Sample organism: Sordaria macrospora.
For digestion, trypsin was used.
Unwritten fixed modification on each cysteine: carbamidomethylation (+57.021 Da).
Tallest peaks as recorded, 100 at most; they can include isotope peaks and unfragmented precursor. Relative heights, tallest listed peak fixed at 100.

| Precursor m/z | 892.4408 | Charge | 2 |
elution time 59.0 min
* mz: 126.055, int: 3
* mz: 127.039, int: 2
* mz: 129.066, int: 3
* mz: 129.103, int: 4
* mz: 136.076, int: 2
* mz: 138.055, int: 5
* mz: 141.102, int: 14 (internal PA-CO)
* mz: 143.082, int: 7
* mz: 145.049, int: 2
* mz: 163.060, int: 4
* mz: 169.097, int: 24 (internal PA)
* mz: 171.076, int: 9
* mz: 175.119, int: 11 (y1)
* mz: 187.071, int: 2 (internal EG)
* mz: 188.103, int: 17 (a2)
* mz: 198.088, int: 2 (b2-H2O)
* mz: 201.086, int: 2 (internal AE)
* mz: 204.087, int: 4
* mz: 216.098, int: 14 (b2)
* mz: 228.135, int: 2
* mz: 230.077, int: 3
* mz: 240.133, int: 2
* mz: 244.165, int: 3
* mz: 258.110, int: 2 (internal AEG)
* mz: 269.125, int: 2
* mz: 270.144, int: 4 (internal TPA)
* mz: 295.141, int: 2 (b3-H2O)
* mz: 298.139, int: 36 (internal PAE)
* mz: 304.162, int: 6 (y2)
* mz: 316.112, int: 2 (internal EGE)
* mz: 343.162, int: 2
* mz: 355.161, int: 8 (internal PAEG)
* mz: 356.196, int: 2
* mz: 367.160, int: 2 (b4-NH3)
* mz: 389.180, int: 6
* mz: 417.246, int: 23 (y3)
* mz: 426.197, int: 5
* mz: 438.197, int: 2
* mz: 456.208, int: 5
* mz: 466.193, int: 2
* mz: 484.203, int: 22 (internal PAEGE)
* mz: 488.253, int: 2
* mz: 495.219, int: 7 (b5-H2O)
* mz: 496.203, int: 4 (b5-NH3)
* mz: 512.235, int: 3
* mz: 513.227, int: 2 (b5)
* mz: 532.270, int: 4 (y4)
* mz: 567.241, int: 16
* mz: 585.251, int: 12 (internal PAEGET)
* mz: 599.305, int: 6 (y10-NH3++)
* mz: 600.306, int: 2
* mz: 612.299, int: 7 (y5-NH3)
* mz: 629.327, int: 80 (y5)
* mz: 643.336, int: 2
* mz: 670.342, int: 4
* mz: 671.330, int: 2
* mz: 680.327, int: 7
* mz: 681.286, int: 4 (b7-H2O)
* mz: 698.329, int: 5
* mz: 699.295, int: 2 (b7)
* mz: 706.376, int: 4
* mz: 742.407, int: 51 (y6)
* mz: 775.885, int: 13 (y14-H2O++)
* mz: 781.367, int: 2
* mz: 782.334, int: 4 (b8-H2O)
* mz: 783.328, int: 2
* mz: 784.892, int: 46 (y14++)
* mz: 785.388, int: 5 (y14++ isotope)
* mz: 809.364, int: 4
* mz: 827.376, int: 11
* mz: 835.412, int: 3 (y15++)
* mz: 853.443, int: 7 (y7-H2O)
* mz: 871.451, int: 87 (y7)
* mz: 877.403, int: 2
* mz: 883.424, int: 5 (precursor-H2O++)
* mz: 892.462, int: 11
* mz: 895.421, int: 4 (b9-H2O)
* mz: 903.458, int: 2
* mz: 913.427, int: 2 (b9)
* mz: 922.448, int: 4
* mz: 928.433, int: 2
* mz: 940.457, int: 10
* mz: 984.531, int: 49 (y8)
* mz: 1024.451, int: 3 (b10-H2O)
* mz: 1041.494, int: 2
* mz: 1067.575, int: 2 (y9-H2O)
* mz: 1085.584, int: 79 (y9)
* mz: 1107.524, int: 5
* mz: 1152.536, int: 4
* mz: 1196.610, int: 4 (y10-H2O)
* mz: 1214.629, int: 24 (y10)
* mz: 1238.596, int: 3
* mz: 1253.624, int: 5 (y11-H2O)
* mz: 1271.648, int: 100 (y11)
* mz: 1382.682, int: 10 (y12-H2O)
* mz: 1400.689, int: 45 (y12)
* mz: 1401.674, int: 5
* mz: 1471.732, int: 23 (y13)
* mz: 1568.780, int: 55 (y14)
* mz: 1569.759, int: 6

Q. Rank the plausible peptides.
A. NTPAEGETIELPDIER (0.99)

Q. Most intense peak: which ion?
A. The m/z 1271.648 peak is y11, meaning the last 11 residues (GETIELPDIER), charge 1+.

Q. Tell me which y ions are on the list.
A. y1, y2, y3, y4, y5, y6, y7, y8, y9, y10, y11, y12, y13, y14 and y15.

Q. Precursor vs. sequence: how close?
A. Calculation gives m/z 892.4391, hence an error of +1.9 ppm.

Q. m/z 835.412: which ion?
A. m/z 835.412 is due to y15++, that is, the last 15 residues (TPAEGETIELPDIER), charge 2+.